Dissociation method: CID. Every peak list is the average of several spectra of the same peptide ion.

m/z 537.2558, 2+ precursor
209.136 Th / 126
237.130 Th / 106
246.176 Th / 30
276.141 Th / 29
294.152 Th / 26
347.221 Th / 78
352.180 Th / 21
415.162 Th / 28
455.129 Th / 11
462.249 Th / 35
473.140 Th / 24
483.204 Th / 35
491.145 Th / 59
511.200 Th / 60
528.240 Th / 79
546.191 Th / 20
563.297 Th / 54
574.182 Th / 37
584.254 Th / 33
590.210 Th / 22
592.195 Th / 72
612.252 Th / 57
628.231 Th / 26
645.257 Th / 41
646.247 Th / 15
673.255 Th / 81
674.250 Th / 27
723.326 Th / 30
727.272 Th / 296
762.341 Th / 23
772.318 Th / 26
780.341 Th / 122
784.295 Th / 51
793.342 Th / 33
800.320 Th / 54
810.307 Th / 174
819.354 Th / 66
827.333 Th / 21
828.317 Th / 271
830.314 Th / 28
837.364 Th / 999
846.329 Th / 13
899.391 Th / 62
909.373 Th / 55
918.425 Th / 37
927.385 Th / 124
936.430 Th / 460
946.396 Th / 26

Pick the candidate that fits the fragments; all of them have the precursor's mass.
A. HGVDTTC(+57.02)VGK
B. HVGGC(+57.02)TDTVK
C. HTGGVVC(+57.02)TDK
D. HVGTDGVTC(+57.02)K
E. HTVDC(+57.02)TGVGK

Best fit: B
Per candidate, the matched b and y ions number 4 for A, 15 for B, 3 for C, 6 for D and 2 for E.

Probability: 0.99
Peak identities:
m/z 837.36: y8
m/z 936.43: y9
m/z 727.27: b7
m/z 828.32: b8
m/z 810.31: b8-H2O
m/z 209.14: a2
m/z 927.39: b9
m/z 780.34: y7
m/z 237.13: b2
m/z 528.24: prec-H2O++
m/z 347.22: y3
m/z 819.35: y8-H2O
m/z 899.39: a9
m/z 511.20: b5
m/z 612.25: b6
m/z 909.37: b9-H2O
m/z 563.30: y5
m/z 800.32: a8
m/z 918.43: y9-H2O
m/z 462.25: y4
m/z 483.20: a5
m/z 584.25: a6
m/z 723.33: y6
m/z 246.18: y2
m/z 276.14: b3-H2O
m/z 294.15: b3
m/z 762.34: y7-H2O